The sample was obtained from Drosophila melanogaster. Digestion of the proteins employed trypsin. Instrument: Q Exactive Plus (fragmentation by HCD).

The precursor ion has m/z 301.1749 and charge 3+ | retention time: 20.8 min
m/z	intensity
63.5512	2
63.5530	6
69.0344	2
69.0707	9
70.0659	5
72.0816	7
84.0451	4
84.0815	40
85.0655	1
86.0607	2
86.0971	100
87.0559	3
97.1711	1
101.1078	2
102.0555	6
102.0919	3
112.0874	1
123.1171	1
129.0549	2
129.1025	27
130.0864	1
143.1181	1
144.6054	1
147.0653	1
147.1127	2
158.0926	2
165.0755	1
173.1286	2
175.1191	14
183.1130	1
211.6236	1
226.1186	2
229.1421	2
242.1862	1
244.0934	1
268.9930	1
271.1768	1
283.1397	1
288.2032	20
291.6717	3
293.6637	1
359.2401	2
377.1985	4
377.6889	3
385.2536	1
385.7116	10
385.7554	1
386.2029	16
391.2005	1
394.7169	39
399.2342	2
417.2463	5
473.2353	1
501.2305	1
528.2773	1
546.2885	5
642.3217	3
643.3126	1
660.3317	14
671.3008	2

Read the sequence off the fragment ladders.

With m/z 301.1749 and charge 3+, the precursor has a neutral mass of 900.503 Da.

Beginning at water plus a proton (19.018), read the y ions from the C-terminus:
y1 175.1191: +156.1013 = R
y2 288.2032: +113.0841 = L/I
y3 417.2463: +129.0431 = E
y4 546.2885: +129.0422 = E
y5 660.3317: +114.0432 = N
Step from the final y ion to the whole peptide (MH+): 241.18 = perhaps K + L/I (order unknown)

These singly charged ions give only part of the sequence: [241.18]NEELR. L = Leu or Ile.

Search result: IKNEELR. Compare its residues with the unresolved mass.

241.18: IK, 241.179 by calculation
Peptide mass: 900.503 Da (calculated).

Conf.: 0.99
Peak identities: 86.0971 is imm. L/I, 84.0815 is imm. K-NH3, 394.7169 is y6++, 288.2032 is y2, 386.2029 is y6-NH3++, 660.3317 is y5, 175.1191 is y1, 385.7116 is y6-H2O++, 102.0555 is imm. E, 417.2463 is y3, 546.2885 is y4, 84.0451 is imm. E-H2O, 642.3217 is y5-H2O, 87.0559 is imm. N, 399.2342 is y3-H2O, 101.1078 is imm. K, 158.0926 is y1-NH3, 271.1768 is y2-NH3, 528.2773 is y4-H2O, 242.1862 is b2, 501.2305 is internal-KNEE, 144.6054 is y2++, 244.0934 is internal-NE, 112.0874 is imm. R-NH3